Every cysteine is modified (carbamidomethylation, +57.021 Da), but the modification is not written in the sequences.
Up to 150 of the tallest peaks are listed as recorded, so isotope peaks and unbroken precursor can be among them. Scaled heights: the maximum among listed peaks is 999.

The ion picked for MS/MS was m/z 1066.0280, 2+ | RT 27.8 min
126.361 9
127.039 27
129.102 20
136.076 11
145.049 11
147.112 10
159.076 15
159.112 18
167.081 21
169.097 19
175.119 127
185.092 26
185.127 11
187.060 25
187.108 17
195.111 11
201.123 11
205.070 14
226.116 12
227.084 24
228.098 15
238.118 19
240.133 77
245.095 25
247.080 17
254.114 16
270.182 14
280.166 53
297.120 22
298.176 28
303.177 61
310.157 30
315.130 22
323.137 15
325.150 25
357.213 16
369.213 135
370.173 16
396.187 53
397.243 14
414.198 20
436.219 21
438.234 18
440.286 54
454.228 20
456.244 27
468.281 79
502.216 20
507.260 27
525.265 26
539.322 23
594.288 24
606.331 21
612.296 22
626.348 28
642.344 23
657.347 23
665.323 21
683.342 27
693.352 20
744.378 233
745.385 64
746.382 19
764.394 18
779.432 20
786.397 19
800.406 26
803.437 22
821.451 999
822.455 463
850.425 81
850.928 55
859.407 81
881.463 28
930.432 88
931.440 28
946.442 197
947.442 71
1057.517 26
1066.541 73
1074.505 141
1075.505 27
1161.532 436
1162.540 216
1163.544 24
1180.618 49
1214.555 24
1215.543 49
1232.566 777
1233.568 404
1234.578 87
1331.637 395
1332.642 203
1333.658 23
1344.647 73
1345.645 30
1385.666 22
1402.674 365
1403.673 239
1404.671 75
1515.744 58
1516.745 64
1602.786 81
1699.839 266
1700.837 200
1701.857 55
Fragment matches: 159.076 -> internal-SA, 159.112 -> a2, 167.081 -> internal-SP-H2O, 169.097 -> b2-H2O, 175.119 -> y1, 185.092 -> internal-SP, 185.127 -> internal-LA, 187.108 -> b2, 201.123 -> internal-SL, 240.133 -> b3-H2O, 280.166 -> internal-PSL-H2O, 298.176 -> internal-PSL, 303.177 -> y2, 369.213 -> internal-PSLA, 414.198 -> b5-H2O, 468.281 -> internal-PSLAV, 657.347 -> y3, 744.378 -> y4, 745.385 -> y4 M+1, 746.382 -> y4 M+2, 800.406 -> b9, 850.425 -> y14(2+), 850.928 -> y14(2+) M+1, 859.407 -> y5, 881.463 -> b10-H2O, 946.442 -> y6, 947.442 -> y6 M+1, 1057.517 -> precursor-NH3(2+), 1074.505 -> y7, 1075.505 -> y7 M+1, 1161.532 -> y8, 1162.540 -> y8 M+1, 1163.544 -> y8 M+2, 1214.555 -> y9-H2O, 1215.543 -> y9-NH3, 1232.566 -> y9, 1233.568 -> y9 M+1, 1234.578 -> y9 M+2, 1331.637 -> y10, 1332.642 -> y10 M+1, 1402.674 -> y11, 1403.673 -> y11 M+1, 1404.671 -> y11 M+2, 1515.744 -> y12, 1516.745 -> y12 M+1, 1602.786 -> y13, 1699.839 -> y14, 1700.837 -> y14 M+1
Assignment: VSASSPSLAVASQSDSK[Biotin]QR
Certainty: 90%
Alternatives: none
Modified residues: biotinylation on K17
Molecular formula: C87H147N27O33S
Monoisotopic mass: 2130.0375 Da
Mass error: +1.8 ppm
Explained intensity: 67%
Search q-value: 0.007
Taxon: Homo sapiens
Observed mass: 2130.041 Da

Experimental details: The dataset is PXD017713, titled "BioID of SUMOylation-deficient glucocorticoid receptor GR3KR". In terms of species, the sample is from Homo sapiens. The sample: strain: Flp-In 293 T-REx; material: cells; genotype: BirA*-GR3KR SUMOylation-deficient glucocorticoid receptor (K277,293,703R), tetracycline-inducible; treatment: vehicle (ethanol); time: 6 h; extract: Strep-Tactin biotin pull-down. Protein digestion was performed with trypsin. The mass spectrometer used was LTQ Orbitrap Elite, with HCD as the fragmentation method.